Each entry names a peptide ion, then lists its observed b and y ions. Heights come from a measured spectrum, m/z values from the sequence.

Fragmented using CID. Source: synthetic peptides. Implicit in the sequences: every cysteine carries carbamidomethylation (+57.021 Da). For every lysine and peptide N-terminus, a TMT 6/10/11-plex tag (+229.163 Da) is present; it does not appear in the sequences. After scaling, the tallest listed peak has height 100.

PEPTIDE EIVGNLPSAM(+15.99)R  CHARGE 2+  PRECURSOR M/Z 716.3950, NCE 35
Mz:359.213 | relInt:50 | annotation:b1+ / Mz:472.297 | relInt:100 | annotation:b2+ / Mz:571.365 | relInt:50 | annotation:b3+ / Mz:855.514 | relInt:100 | annotation:b6+ / Mz:960.493 | relInt:50 | annotation:y9+

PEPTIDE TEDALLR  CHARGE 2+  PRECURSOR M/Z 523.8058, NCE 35
Mz:175.119 | relInt:13 | annotation:y1+ / Mz:288.203 | relInt:2 | annotation:y2+ / Mz:331.218 | relInt:3 | annotation:b1+ / Mz:401.287 | relInt:1 | annotation:y3+ / Mz:460.260 | relInt:10 | annotation:b2+ / Mz:472.324 | relInt:100 | annotation:y4+ / Mz:575.287 | relInt:94 | annotation:b3+ / Mz:587.351 | relInt:10 | annotation:y5+ / Mz:646.325 | relInt:19 | annotation:b4+ / Mz:716.394 | relInt:5 | annotation:y6+
Mz:759.409 | relInt:41 | annotation:b5+ / Mz:872.493 | relInt:24 | annotation:b6+

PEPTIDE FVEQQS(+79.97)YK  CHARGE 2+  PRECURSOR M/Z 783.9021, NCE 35
Mz:376.276 | relInt:34 | annotation:y1+ / Mz:377.239 | relInt:31 | annotation:b1+ / Mz:476.307 | relInt:25 | annotation:b2+ / Mz:481.731 | relInt:1 | annotation:y5++ / Mz:539.339 | relInt:100 | annotation:y2+ / Mz:595.786 | relInt:2 | annotation:y7++ / Mz:605.350 | relInt:54 | annotation:b3+ / Mz:706.337 | relInt:19 | annotation:y3+ / Mz:733.408 | relInt:29 | annotation:b4+ / Mz:834.396 | relInt:2 | annotation:y4+
Mz:861.467 | relInt:25 | annotation:b5+ / Mz:962.455 | relInt:1 | annotation:y5+ / Mz:1091.497 | relInt:4 | annotation:y6+ / Mz:1190.566 | relInt:8 | annotation:y7+ / Mz:1191.528 | relInt:6 | annotation:b7+

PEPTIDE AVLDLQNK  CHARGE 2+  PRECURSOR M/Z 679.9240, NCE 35
Mz:301.207 | relInt:20 | annotation:b1+ / Mz:376.276 | relInt:11 | annotation:y1+ / Mz:400.276 | relInt:24 | annotation:b2+ / Mz:490.319 | relInt:18 | annotation:y2+ / Mz:513.360 | relInt:19 | annotation:b3+ / Mz:618.377 | relInt:16 | annotation:y3+ / Mz:628.387 | relInt:100 | annotation:b4+ / Mz:731.461 | relInt:82 | annotation:y4+ / Mz:741.471 | relInt:14 | annotation:b5+ / Mz:846.488 | relInt:27 | annotation:y5+
Mz:869.529 | relInt:15 | annotation:b6+ / Mz:959.572 | relInt:32 | annotation:y6+ / Mz:983.572 | relInt:8 | annotation:b7+ / Mz:1058.641 | relInt:20 | annotation:y7+

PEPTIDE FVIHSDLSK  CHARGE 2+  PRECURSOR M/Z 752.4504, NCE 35
Mz:376.276 | relInt:19 | annotation:y1+ / Mz:377.239 | relInt:47 | annotation:b1+ / Mz:458.258 | relInt:5 | annotation:y6++ / Mz:463.308 | relInt:16 | annotation:y2+ / Mz:464.758 | relInt:2 | annotation:b6++ / Mz:476.307 | relInt:65 | annotation:b2+ / Mz:514.801 | relInt:2 | annotation:y7++ / Mz:564.816 | relInt:3 | annotation:b8++ / Mz:576.392 | relInt:85 | annotation:y3+ / Mz:589.391 | relInt:78 | annotation:b3+
Mz:691.419 | relInt:25 | annotation:y4+ / Mz:726.450 | relInt:34 | annotation:b4+ / Mz:778.451 | relInt:57 | annotation:y5+ / Mz:813.482 | relInt:13 | annotation:b5+ / Mz:915.510 | relInt:100 | annotation:y6+ / Mz:928.509 | relInt:83 | annotation:b6+ / Mz:1028.594 | relInt:64 | annotation:y7+ / Mz:1041.593 | relInt:10 | annotation:b7+ / Mz:1127.662 | relInt:38 | annotation:y8+ / Mz:1128.625 | relInt:14 | annotation:b8+

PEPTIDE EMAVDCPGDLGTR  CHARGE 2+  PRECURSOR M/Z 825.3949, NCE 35
Mz:333.188 | relInt:1 | annotation:y3+ / Mz:359.213 | relInt:11 | annotation:b1+ / Mz:446.272 | relInt:54 | annotation:y4+ / Mz:490.253 | relInt:12 | annotation:b2+ / Mz:561.299 | relInt:19 | annotation:y5+ / Mz:618.321 | relInt:2 | annotation:y6+ / Mz:660.359 | relInt:15 | annotation:b4+ / Mz:715.373 | relInt:11 | annotation:y7+ / Mz:775.386 | relInt:100 | annotation:b5+ / Mz:875.404 | relInt:79 | annotation:y8+
Mz:935.416 | relInt:15 | annotation:b6+ / Mz:990.431 | relInt:12 | annotation:y9+ / Mz:1089.499 | relInt:9 | annotation:y10+ / Mz:1160.536 | relInt:9 | annotation:y11+ / Mz:1204.518 | relInt:45 | annotation:b9+ / Mz:1291.577 | relInt:10 | annotation:y12+ / Mz:1317.602 | relInt:3 | annotation:b10+ / Mz:1374.623 | relInt:1 | annotation:b11+ / Mz:1475.671 | relInt:2 | annotation:b12+